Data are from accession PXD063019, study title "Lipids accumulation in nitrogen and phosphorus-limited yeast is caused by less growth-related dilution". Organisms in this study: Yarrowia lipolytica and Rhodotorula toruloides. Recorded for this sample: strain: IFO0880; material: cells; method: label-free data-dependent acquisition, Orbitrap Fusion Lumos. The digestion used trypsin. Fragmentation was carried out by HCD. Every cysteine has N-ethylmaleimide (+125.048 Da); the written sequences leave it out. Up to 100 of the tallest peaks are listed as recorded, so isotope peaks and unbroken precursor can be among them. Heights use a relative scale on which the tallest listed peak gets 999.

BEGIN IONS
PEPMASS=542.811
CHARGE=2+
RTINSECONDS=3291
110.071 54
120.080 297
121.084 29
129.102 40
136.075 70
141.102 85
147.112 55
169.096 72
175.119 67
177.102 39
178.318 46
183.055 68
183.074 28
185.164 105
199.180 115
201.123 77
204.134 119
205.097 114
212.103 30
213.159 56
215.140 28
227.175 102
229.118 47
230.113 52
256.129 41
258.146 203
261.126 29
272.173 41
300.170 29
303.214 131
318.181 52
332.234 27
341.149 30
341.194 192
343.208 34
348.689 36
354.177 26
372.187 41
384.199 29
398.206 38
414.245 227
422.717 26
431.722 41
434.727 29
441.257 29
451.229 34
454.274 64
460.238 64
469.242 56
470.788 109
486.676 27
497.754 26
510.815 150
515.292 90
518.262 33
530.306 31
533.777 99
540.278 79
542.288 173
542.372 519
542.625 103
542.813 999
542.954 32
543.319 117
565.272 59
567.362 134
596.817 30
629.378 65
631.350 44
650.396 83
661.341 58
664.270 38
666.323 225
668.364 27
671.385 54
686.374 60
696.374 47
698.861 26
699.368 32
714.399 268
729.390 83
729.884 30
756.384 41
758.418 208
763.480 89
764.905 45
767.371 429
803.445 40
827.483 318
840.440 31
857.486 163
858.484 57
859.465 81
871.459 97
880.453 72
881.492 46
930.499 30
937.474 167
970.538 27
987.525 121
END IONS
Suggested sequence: SGILM[Oxidation]LIHGK, secure, 99%
Modified residues: oxidation on M5
Chemical formula: C48H85N13O13S
Calculated mass: 1083.6111 Da
Explained intensity: 36%
Cleavages seen: 8 of 9
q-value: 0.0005
Matched peaks: 110.071 (immonium H), 129.102 (y(1)-H2O), 147.112 (y(1)), 204.134 (y(2)), 258.146 (b(3)), 341.194 (y(3)), 414.245 (y(7)^2+), 441.257 (b(8)^2+), 454.274 (y(4)), 470.788 (y(8)^2+), 510.815 (precursor-CH4SO^2+), 518.262 (b(5)), 542.813 (precursor^2+), 543.319 (precursor^2+ M+1), 567.362 (y(5)), 631.350 (b(6)), 650.396 (y(6)-CH4SO), 714.399 (y(6)), 763.480 (y(7)-CH4SO), 827.483 (y(7)), 881.492 (b(8))